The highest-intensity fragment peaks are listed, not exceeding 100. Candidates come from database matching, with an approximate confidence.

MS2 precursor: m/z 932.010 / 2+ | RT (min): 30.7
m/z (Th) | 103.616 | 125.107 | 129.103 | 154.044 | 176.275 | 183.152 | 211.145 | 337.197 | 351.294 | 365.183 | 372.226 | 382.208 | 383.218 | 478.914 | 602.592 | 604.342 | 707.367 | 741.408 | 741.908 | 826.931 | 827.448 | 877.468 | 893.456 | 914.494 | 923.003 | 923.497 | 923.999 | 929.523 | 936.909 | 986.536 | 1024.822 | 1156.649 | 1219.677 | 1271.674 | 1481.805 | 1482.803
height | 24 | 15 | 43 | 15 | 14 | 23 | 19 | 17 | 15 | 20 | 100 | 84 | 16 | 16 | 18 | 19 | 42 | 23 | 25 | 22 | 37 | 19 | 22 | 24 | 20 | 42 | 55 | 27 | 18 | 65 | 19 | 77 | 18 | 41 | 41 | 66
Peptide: PLGNPIDGLGPVEAKETR
How sure: good
PTMs: none | Elemental formula: C81H135N23O27 | Intensity explained: 63% | Bonds covered: 7 of 17 | From protein: ATP synthase subunit alpha (atpA, A0A4P6HP40) | Residues: 110-127 | Neutral mass: 1862.005 Da | Specificity: one end was not made by the enzyme | Order not fixed by the main ion series: P1-L2, G3-N4, P5-I6, G8-L9, P11-E13, A14-R18
Fragment annotation:
a2	183.15
b2	211.15
b4-NH3	365.18
b4	382.21
y5	604.34
b7	707.37
y14²⁺	741.41
y14²⁺ isotope	741.91
y16²⁺	826.93
b9	877.47
p-H2O²⁺	923.00
p-NH3²⁺	923.50
p-NH3²⁺ isotope	924.00
y8	929.52
y9	986.54
y11	1156.65
y12	1271.67
y14	1481.81
y14 isotope	1482.80

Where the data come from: Conditions of this sample: material: cells; genotype: wild type; treatment: electron donor: ethanol; dose: 20 mM; medium: sulfate basal medium with cobalt and vitamin B12; time: mid-exponential phase. The peptides result from digestion with trypsin. The mass spectrometer used was Orbitrap Exploris 480, with HCD as the fragmentation method.